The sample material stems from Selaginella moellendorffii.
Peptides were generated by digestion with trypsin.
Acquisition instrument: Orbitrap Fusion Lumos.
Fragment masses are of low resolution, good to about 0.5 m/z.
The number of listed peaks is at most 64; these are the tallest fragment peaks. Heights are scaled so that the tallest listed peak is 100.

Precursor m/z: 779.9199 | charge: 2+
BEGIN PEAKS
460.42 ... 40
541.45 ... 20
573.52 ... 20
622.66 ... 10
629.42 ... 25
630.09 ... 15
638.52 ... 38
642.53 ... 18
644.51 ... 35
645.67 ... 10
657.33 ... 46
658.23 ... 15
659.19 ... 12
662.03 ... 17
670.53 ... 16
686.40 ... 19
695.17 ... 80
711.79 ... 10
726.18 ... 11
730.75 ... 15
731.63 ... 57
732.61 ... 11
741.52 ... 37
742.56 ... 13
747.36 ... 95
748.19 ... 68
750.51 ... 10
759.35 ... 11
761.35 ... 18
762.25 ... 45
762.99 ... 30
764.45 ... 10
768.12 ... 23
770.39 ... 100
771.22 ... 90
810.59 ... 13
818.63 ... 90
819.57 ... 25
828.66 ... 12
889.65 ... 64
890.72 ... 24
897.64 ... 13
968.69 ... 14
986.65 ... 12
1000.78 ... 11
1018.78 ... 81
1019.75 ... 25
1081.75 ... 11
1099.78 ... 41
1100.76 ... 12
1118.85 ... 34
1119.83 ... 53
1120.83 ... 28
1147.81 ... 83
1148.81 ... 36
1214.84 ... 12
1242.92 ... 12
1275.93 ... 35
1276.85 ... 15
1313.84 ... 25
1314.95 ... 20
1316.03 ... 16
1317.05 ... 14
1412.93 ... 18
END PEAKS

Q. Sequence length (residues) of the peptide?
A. Its length is 15 residues.

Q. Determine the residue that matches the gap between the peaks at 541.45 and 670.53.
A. With a residue mass of 129.04, glutamate (E) matches the gap of 129.08.

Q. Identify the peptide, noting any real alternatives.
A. VAIQEEASSAIDVVK
ID confidence: 0.99

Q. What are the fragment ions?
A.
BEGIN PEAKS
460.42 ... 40 y4
541.45 ... 20 b5
573.52 ... 20 y5
622.66 ... 10 unknown
629.42 ... 25 unknown
630.09 ... 15 unknown
638.52 ... 38 y12^2
642.53 ... 18 a6
644.51 ... 35 y6
645.67 ... 10 y6 13C
657.33 ... 46 unknown
658.23 ... 15 unknown
659.19 ... 12 unknown
662.03 ... 17 unknown
670.53 ... 16 b6
686.40 ... 19 unknown
695.17 ... 80 y13^2
711.79 ... 10 unknown
726.18 ... 11 unknown
730.75 ... 15 y14^2
731.63 ... 57 y7
732.61 ... 11 y7 13C
741.52 ... 37 b7
742.56 ... 13 b7 13C
747.36 ... 95 unknown
748.19 ... 68 unknown
750.51 ... 10 unknown
759.35 ... 11 unknown
761.35 ... 18 unknown
762.25 ... 45 unknown
762.99 ... 30 unknown
764.45 ... 10 unknown
768.12 ... 23 unknown
770.39 ... 100 unknown
771.22 ... 90 unknown
810.59 ... 13 b8-H2O
818.63 ... 90 y8
819.57 ... 25 y8 13C
828.66 ... 12 b8
889.65 ... 64 y9
890.72 ... 24 y9 13C
897.64 ... 13 b9-H2O
968.69 ... 14 b10-H2O
986.65 ... 12 b10
1000.78 ... 11 unknown
1018.78 ... 81 y10
1019.75 ... 25 y10 13C
1081.75 ... 11 b11-H2O
1099.78 ... 41 b11
1100.76 ... 12 b11 13C
1118.85 ... 34 unknown
1119.83 ... 53 unknown
1120.83 ... 28 unknown
1147.81 ... 83 y11
1148.81 ... 36 y11 13C
1214.84 ... 12 b12
1242.92 ... 12 unknown
1275.93 ... 35 y12
1276.85 ... 15 y12 13C
1313.84 ... 25 b13
1314.95 ... 20 b13 13C
1316.03 ... 16 unknown
1317.05 ... 14 unknown
1412.93 ... 18 b14
END PEAKS